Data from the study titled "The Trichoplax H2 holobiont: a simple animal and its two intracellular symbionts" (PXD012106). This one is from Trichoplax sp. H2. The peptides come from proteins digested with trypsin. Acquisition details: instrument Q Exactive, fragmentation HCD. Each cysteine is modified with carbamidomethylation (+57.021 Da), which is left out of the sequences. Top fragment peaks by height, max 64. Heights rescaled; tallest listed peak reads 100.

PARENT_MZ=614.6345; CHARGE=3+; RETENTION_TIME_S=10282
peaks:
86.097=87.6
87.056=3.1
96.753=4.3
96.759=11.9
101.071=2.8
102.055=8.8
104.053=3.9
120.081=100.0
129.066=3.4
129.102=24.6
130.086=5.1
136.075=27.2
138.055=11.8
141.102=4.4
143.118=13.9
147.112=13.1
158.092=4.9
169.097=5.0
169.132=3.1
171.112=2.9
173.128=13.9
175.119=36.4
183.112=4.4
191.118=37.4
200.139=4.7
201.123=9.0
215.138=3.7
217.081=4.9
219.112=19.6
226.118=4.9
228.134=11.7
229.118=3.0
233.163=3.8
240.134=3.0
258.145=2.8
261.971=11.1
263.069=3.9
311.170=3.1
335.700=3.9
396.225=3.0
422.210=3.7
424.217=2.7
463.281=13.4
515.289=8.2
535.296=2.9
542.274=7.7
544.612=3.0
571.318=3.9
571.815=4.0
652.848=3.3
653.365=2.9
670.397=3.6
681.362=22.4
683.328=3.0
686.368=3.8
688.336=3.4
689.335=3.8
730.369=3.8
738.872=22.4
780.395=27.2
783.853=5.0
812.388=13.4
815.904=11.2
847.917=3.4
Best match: FAM(+15.99)DGYSEALAPELRR
Estimated confidence: 99%
Modified residues: oxidation on M3
Elemental formula: C80H124N22O26S
Calculated monoisotopic mass: 1840.8778 Da
Backbone bonds with an ion: 9 of 15
From protein: Retinol dehydrogenase 8 (TRIADDRAFT_63470, B3RJC7)
Position in protein: 158-173
Observed mass: 1840.882 Da
Interpreted peaks: [(86.097, "L/I immonium"), (102.055, "E immonium"), (104.053, "M immonium"), (120.081, "F immonium"), (136.075, "Y immonium"), (141.102, "internal AP-CO"), (158.092, "y1-NH3+"), (169.097, "internal AP"), (175.119, "y1+"), (191.118, "a2+"), (217.081, "internal SE"), (219.112, "b2+"), (263.069, "internal M(+15.99)D"), (335.700, "y5++"), (463.281, "y8++"), (571.318, "y10++"), (571.815, "y10++ 13C"), (652.848, "y11++"), (653.365, "y5-NH3+"), (670.397, "y5+"), (681.362, "y12++"), (730.369, "y13-NH3++"), (738.872, "y13++"), (780.395, "y14-CH4SO++"), (812.388, "y14++"), (815.904, "y15-CH4SO++"), (847.917, "y15++")]